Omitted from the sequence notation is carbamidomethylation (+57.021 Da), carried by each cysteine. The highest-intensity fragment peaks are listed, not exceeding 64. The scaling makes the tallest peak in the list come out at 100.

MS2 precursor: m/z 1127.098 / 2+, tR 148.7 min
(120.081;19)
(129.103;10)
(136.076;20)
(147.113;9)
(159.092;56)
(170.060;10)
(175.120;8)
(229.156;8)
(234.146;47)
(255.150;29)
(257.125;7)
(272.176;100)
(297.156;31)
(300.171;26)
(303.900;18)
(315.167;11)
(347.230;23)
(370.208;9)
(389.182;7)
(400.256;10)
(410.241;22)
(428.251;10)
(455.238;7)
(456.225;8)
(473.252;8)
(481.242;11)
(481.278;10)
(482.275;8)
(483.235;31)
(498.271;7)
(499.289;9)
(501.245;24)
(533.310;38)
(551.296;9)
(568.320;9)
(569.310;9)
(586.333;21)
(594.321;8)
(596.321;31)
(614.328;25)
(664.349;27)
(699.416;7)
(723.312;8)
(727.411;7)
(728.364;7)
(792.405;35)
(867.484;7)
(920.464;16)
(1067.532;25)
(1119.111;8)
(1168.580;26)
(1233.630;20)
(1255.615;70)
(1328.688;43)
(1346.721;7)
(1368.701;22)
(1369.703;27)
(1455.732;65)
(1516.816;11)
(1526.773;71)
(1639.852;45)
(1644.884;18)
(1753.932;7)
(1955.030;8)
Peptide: WIGGSILASLSTFQQMWISK (0.99)
Chemical formula: C105H161N25O28S
Calculated monoisotopic mass: 2252.1664 Da
Bonds covered: 16 of 19
Observed mass: 2252.181 Da
Annotated peaks:
immonium F	120.081
y1-H2O	129.103
y1	147.113
immonium W	159.092
y2	234.146
int. QQ	257.125
a2	272.176
b2	300.171
int. IGGS	315.167
y3	347.230
a5	473.252
b5-H2O	483.235
b5	501.245
y4	533.310
a6	586.333
b6-H2O	596.321
b6	614.328
y5	664.349
a7	699.416
b7	727.411
y12(2+)	728.364
y6	792.405
b9-H2O	867.484
y7	920.464
y8	1067.532
y9	1168.580
y10	1255.615
y11	1368.701
y11 iso1	1369.703
y12	1455.732
y13	1526.773
y14	1639.852

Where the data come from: Organism(s): Homo sapiens. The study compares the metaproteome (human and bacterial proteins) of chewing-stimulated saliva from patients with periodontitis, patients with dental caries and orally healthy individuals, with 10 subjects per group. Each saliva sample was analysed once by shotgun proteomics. The sample: material: stimulated saliva; extract: LysC and trypsin digest; method: nano-LC C18 reversed phase, Q Exactive HF, top12 DDA HCD. Fragmentation used: HCD.